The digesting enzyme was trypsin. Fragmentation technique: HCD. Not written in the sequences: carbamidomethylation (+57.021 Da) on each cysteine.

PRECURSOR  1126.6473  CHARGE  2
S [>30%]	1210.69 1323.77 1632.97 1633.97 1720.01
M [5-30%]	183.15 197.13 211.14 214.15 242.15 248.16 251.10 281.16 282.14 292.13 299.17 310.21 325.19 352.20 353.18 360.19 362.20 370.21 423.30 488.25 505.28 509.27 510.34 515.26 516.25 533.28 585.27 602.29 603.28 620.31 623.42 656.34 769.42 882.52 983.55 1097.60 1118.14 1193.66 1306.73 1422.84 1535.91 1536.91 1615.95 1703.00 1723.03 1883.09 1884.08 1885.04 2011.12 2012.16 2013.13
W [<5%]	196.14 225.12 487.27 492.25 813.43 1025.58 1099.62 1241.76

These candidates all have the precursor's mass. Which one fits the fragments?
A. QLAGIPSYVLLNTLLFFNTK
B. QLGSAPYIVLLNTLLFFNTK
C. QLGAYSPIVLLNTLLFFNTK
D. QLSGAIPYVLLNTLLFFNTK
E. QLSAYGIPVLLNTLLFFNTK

C
Looking at matched b and y ions, we get 15 for A, 15 for B, 21 for C, 13 for D and 15 for E.

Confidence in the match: probable
Fragment ions: internal-PI-CO = 183.15 | internal-PI = 211.14 | a2 = 214.15 | b2-NH3 = 225.12 | b2 = 242.15 | y2 = 248.16 | internal-YS = 251.10 | b3-H2O = 281.16 | b3-NH3 = 282.14 | internal-GAY = 292.13 | b3 = 299.17 | internal-PIV = 310.21 | b4-H2O = 352.20 | b4-NH3 = 353.18 | y3 = 362.20 | b4 = 370.21 | internal-PIVL = 423.30 | y4-NH3 = 492.25 | a5 = 505.28 | y4 = 509.27 | b5-H2O = 515.26 | b5-NH3 = 516.25 | b5 = 533.28 | b6-H2O = 602.29 | b6-NH3 = 603.28 | b6 = 620.31 | y5 = 656.34 | y6 = 769.42 | y7 = 882.52 | y8 = 983.55 | b10-NH3 = 1025.58 | y9 = 1097.60 | prec-NH3^2 = 1118.14 | y10-NH3 = 1193.66 | y10 = 1210.69 | y11-NH3 = 1306.73 | y11 = 1323.77 | y12 = 1422.84 | y13 = 1535.91 | y13 isotope = 1536.91 | y14-NH3 = 1615.95 | y14 = 1632.97 | y14 isotope = 1633.97 | y15-NH3 = 1703.00 | y15 = 1720.01 | y16 = 1883.09 | y16 isotope = 1884.08 | y18 = 2011.12